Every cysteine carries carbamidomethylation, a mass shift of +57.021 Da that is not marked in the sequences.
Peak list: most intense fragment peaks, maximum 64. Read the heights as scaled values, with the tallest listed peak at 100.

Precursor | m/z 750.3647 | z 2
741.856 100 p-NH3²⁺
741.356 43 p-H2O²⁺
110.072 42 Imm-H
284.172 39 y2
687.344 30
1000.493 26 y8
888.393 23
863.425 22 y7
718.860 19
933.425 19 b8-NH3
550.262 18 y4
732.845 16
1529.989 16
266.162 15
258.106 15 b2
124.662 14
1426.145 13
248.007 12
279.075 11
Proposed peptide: QELEHAELHEHK (0.90)
PTMs: none | Error: -1.1 ppm | Bonds covered: 5 of 11 | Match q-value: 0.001 | Measured neutral mass: 1498.715 Da

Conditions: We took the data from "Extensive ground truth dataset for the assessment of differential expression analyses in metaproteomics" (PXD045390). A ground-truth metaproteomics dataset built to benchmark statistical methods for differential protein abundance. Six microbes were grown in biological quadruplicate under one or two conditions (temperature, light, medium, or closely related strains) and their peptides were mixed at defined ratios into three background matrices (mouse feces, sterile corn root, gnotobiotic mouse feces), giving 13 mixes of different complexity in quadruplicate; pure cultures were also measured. Proteolysis was carried out with trypsin. Spectra from Orbitrap Exploris 480, fragmentation method HCD.